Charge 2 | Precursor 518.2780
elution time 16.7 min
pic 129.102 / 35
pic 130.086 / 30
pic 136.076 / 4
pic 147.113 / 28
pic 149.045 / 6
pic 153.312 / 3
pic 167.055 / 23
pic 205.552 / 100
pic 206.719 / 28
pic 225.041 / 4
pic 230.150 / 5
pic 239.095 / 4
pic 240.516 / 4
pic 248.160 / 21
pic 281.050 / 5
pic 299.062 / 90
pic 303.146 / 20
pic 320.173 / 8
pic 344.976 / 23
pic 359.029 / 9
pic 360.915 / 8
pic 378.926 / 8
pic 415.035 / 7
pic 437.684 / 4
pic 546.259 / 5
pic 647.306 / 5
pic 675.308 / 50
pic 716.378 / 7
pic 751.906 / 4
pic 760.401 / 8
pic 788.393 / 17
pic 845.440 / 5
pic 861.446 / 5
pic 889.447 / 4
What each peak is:
y1	147.113
y2	248.160
y6	716.378
b2	320.173
b4	546.259
b5	675.308
b6	788.393
b7	889.447
y1-H2O	129.102
y1-NH3	130.086
y2-H2O	230.150
b2-NH3	303.146
a6	760.401
a7	861.446
Imm-Y	136.076
Match: YRPEELTK
Estimated confidence: secure
Modified residues: none
Theoretical neutral mass: 1034.5397 Da
Precursor error: +1.7 ppm
Backbone bonds with an ion: 5 of 7
Protein match: Putative methylthioribose-1-phosphate isomerase (PF1349, Q8U178)
Precursor neutral mass: 1034.541 Da

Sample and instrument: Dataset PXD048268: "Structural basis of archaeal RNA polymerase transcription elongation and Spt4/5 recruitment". Sample origin: Pyrococcus furiosus. Recorded for this sample: strain: HisOnly; material: His-tag affinity eluate from cell lysate; genotype: plasmid expressing 6xHis-tag only; treatment: pulldown bait: His-tag only (control); time: 12 hours growth; medium: half-strength SME with yeast extract, peptone, pyruvate; setting: 95 °C, anaerobic. Proteins were subjected to digestion with trypsin. The data come from Q Exactive HF.